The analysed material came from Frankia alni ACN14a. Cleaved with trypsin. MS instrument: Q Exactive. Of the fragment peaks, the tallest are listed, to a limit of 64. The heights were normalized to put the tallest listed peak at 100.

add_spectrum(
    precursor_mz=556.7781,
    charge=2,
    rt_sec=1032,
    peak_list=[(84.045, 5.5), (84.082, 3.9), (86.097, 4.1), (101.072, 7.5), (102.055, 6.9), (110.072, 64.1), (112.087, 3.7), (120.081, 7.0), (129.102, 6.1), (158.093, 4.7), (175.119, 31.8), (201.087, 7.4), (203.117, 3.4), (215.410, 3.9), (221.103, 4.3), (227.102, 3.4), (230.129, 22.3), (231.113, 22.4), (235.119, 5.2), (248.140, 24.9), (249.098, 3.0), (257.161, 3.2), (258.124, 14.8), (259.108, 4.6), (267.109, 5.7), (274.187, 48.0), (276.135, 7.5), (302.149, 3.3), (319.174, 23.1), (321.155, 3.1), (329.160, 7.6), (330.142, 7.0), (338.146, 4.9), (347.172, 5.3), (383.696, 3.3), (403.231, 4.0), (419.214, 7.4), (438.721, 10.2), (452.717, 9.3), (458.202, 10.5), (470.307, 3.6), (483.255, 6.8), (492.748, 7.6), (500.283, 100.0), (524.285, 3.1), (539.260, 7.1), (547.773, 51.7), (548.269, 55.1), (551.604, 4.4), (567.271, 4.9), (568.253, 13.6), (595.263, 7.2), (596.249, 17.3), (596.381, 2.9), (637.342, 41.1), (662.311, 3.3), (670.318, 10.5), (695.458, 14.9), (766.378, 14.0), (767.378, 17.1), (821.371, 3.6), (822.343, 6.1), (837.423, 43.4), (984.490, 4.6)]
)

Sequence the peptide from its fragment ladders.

The 2+ precursor ion, m/z 556.7781, has neutral mass 1111.542 Da.

y series from the C-terminal end, starting value H2O + H+ (19.018):
y1 175.119: +156.101 = R
y2 274.187: +99.068 = V
y3 403.231: +129.044 = E
y4 500.283: +97.052 = P
y5 637.342: +137.059 = H
y6 766.378: +129.036 = E
y7 837.423: +71.045 = A
y8 984.490: +147.067 = F
Final y -> MH+: 128.06 = Q

b ladder, read from the N-terminal end, beginning with a proton (1.007):
b2 276.135: +275.128 = perhaps F + Q, or K + M(+15.99) (order unknown)
b3 347.172: +71.037 = A

The matching sequence is QFAEHPEVR, which has a calculated mass of 1111.541 Da.

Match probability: 99%
Annotated peaks: E-H2O immonium = 84.045, a1+ = 101.072, E immonium = 102.055, H immonium = 110.072, R-NH3 immonium = 112.087, F immonium = 120.081, y1-NH3+ = 158.093, y1+ = 175.119, internal-AE = 201.087, internal-PE = 227.102, internal-HP = 235.119, a2+ = 248.140, internal-EH-H2O = 249.098, y2-NH3+ = 257.161, b2-H2O+ = 258.124, b2-NH3+ = 259.108, internal-EH = 267.109, y2+ = 274.187, b2+ = 276.135, y5++ = 319.174, b3-H2O+ = 329.160, b3-NH3+ = 330.142, internal-AEH = 338.146, b3+ = 347.172, y6++ = 383.696, y3+ = 403.231, y7++ = 419.214, b4-H2O+ = 458.202, y4-NH3+ = 483.255, y8++ = 492.748, y4+ = 500.283, p-H2O++ = 547.773, p-NH3++ = 548.269, b5-H2O+ = 595.263, b5-NH3+ = 596.249, y5+ = 637.342, y6+ = 766.378, b7-NH3+ = 822.343, y7+ = 837.423, y8+ = 984.490